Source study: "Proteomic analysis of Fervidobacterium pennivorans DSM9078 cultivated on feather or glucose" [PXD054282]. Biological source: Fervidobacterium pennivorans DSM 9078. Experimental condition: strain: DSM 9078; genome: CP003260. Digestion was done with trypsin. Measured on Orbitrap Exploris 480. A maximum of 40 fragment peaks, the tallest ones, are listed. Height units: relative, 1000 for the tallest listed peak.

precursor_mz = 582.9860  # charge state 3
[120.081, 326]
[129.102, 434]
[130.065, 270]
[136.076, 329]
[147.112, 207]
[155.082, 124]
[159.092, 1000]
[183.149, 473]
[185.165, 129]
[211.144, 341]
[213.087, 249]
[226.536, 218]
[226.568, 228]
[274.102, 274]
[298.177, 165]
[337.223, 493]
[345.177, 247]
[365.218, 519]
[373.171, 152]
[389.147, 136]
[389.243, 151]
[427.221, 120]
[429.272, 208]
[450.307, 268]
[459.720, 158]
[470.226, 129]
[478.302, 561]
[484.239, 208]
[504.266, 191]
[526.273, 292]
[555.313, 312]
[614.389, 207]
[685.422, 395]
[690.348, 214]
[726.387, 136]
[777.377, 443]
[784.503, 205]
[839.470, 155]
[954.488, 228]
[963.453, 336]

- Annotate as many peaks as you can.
  y1 (147.112); y3 (389.243); y4 (504.266); y5 (690.348); y6 (777.377); y7 (963.453); b6 (614.389); b7 (685.422); b8 (784.503); y1-H2O (129.102); b2-NH3 (211.144); internal SWD (389.147); immonium W (159.092)

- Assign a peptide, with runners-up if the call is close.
  1. KVTITAAVWSWDLEK: 99%

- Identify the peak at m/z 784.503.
  The ion at m/z 784.503 is b8, corresponding to the first 8 residues (KVTITAAV), charge 1+.

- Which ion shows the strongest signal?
  The ion immonium W gives the peak at m/z 159.092; it corresponds to the immonium ion of tryptophan.